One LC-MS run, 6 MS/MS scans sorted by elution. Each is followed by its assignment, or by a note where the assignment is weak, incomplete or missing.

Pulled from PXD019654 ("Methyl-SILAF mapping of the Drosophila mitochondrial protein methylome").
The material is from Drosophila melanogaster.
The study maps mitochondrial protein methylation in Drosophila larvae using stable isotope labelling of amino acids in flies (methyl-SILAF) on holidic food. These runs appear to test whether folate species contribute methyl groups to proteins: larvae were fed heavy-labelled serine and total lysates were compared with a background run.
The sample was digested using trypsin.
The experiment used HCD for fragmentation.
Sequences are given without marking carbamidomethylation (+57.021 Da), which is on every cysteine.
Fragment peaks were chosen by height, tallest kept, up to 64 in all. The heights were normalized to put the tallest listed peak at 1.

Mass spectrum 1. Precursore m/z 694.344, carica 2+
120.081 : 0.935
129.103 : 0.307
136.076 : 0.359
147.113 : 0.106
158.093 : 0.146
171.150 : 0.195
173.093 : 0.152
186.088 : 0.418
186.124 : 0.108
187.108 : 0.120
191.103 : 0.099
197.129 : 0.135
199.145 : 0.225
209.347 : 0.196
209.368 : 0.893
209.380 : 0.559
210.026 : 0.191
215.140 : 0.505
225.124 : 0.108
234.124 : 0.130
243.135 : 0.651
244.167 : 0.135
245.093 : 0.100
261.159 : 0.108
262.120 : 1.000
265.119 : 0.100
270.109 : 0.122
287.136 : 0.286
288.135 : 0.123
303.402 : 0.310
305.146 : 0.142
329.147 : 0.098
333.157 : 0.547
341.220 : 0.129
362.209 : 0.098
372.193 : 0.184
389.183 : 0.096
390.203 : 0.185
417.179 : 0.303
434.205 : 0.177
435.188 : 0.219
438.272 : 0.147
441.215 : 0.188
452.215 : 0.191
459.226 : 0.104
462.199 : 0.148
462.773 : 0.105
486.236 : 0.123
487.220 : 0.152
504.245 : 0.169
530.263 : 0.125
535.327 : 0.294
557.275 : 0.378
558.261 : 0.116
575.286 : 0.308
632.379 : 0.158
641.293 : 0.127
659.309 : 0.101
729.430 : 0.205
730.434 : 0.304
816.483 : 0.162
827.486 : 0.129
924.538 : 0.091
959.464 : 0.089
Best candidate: DVNVNVVDQCPK via the M+1 peak, 30%
Ions assigned:
147.113: y1
244.167: y2
959.464: y8
329.147: b3
129.103: y1-18
187.108: a2

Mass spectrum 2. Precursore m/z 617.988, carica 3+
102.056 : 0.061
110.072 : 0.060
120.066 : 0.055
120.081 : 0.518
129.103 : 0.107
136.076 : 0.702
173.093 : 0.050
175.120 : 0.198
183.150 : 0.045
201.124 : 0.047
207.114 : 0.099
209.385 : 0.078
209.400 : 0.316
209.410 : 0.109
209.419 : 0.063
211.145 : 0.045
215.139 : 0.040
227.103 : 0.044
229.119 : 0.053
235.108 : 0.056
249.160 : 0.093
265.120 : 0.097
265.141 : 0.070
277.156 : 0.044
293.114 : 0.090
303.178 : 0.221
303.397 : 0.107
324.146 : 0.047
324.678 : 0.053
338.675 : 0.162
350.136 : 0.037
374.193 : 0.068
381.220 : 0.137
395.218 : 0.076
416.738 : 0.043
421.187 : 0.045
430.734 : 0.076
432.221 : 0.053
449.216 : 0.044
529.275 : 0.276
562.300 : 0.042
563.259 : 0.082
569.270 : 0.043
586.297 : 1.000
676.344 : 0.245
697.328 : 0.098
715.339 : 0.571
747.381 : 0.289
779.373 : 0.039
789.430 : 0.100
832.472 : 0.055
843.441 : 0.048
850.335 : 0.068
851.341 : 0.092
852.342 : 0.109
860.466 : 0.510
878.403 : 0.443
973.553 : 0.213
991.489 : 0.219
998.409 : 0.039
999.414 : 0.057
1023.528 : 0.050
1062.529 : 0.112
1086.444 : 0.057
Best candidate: IPVDHNLALYEGPEQR via the M+1 peak, 99%
Ions assigned:
175.120: y1
303.178: y2
432.221: y3
529.275: y4
265.141: y4(2+)
586.297: y5
715.339: y6
878.403: y7
991.489: y8
1062.529: y9
211.145: b2
562.300: b5
676.344: b6
338.675: b6(2+)
789.430: b7
395.218: b7(2+)
860.466: b8
430.734: b8(2+)
973.553: b9
569.270: y5-17
697.328: y6-18
843.441: b8-17
183.150: a2
832.472: a8
227.103: int. PE
249.160: int. LY-28
265.120: int. YE-28
277.156: int. LY
293.114: int. YE
350.136: int. YEG
449.216: int. PVDH
563.259: int. PVDHN
102.056: E immonium
110.072: H immonium
136.076: Y immonium

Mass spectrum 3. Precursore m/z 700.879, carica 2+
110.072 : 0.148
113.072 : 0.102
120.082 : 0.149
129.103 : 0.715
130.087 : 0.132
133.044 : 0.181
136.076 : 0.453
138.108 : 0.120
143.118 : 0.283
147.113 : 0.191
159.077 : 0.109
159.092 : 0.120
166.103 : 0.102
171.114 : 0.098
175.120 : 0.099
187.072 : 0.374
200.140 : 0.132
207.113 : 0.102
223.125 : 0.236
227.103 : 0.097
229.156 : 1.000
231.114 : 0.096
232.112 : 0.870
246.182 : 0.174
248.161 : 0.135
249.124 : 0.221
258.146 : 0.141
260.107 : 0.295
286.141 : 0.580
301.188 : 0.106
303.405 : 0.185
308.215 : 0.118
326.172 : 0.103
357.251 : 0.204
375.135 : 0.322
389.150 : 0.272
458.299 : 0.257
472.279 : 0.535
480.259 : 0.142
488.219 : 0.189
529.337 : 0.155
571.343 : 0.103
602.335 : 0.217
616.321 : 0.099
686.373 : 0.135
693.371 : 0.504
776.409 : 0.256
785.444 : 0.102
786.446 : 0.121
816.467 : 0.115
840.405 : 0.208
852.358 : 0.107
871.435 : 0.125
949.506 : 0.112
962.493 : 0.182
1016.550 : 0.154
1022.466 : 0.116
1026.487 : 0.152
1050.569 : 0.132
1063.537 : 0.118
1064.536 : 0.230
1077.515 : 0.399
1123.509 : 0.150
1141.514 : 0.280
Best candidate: GEVVCEVVTAKPL, 98%
Ions assigned:
229.156: y2
357.251: y3
529.337: y5
1016.550: y9
187.072: b2
286.141: b3
159.077: a2
258.146: a3
301.188: int. TAK
389.150: int. VCE
488.219: int. EVVC
133.044: C(cam) immonium

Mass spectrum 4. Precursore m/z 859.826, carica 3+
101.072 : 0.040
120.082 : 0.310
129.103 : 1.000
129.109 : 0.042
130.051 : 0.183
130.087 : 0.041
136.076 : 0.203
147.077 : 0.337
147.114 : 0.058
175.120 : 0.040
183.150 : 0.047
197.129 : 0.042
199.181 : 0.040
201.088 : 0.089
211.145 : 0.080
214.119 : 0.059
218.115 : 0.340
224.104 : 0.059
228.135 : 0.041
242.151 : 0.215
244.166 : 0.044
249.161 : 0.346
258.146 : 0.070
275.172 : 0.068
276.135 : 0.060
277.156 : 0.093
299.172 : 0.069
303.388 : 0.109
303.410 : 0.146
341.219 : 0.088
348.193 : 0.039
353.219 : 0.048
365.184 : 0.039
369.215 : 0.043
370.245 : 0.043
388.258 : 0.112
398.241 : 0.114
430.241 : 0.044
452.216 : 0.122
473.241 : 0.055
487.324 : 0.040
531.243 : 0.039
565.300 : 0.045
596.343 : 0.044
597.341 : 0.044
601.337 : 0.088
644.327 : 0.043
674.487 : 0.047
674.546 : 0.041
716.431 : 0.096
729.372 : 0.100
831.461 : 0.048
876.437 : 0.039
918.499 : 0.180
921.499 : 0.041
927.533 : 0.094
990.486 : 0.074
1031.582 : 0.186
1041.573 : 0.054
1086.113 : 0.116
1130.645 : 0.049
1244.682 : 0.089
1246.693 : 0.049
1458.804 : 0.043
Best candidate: YIKPLFDKLNVNVISDTQVLQK via the M+2 peak, 98%
Ions assigned:
147.114: y1
275.172: y2
388.258: y3
487.324: y4
244.166: y4(2+)
716.431: y6
831.461: y7
918.499: y8
1031.582: y9
1130.645: y10
1244.682: y11
1086.113: y19(2+)
277.156: b2
129.103: y1-18
130.087: y1-17
258.146: y2-17
370.245: y3-18
430.241: b7-18(2+)
249.161: a2
341.219: int. QVL
473.241: int. PLFD
601.337: int. PLFDK
101.072: Q immonium
120.082: F immonium
136.076: Y immonium

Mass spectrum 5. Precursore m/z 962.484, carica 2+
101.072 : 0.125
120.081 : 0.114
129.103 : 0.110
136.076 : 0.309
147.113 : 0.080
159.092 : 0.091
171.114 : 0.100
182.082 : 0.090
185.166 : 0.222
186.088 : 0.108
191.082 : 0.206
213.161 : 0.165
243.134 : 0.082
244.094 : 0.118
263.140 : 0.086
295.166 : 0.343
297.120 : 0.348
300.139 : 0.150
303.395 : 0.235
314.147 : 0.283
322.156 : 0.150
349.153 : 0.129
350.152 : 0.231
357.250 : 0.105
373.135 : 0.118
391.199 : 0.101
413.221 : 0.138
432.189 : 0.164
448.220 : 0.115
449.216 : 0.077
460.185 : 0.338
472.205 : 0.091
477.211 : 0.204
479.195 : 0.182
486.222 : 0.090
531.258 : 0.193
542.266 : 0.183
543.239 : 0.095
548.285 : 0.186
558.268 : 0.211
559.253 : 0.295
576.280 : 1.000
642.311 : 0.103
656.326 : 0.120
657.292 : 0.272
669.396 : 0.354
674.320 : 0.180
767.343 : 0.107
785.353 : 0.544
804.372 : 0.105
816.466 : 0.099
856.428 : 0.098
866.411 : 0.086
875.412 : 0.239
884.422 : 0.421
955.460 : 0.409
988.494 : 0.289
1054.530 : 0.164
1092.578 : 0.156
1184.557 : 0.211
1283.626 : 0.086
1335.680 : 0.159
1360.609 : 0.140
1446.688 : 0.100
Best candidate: QGQYVPMAIEDQVAVIY, 99%
Ions assigned:
182.082: y1
295.166: y2
186.088: b2
314.147: b3
477.211: b4
576.280: b5
804.372: b7
875.412: b8
988.494: b9
297.120: b3-17
460.185: b4-17
558.268: b5-18
559.253: b5-17
101.072: a1
449.216: a4
548.285: a5
300.139: int. PMA
349.153: int. GQY
373.135: int. EDQ
391.199: int. QYV
413.221: int. PMAI
448.220: int. GQYV
472.205: int. EDQV
486.222: int. IEDQ
542.266: int. PMAIE
657.292: int. PMAIED
136.076: Y immonium

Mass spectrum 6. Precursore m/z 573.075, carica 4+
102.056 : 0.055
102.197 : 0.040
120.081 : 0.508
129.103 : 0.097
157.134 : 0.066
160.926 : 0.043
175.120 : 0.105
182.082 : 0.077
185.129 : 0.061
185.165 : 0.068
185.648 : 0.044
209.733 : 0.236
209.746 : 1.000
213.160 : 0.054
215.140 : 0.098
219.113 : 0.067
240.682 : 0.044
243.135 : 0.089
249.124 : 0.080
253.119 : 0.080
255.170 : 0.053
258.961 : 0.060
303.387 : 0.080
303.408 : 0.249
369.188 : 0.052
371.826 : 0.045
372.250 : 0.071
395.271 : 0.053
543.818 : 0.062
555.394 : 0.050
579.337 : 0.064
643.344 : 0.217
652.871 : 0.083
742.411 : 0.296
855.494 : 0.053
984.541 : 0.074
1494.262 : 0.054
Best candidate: KTNLDAVIEFAIDDSLLVRR via the M+1 peak, 90%
Ions assigned:
175.120: y1
372.250: y6(2+)
543.818: y9(2+)
579.337: y10(2+)
652.871: y11(2+)
643.344: b6
742.411: b7
855.494: b8
984.541: b9
102.056: E immonium
120.081: F immonium